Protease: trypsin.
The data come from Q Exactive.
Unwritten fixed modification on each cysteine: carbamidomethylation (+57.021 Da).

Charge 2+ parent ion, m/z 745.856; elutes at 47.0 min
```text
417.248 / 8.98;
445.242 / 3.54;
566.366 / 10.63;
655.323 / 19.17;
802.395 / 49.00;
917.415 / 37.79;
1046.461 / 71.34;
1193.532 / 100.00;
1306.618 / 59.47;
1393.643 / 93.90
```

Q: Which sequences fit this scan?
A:
- PSLFEDFGFFER: 0.99

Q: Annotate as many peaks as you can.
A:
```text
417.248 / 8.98 [a4+];
445.242 / 3.54 [b4+];
566.366 / 10.63 [?];
655.323 / 19.17 [y5+];
802.395 / 49.00 [y6+];
917.415 / 37.79 [y7+];
1046.461 / 71.34 [y8+];
1193.532 / 100.00 [y9+];
1306.618 / 59.47 [y10+];
1393.643 / 93.90 [y11+]
```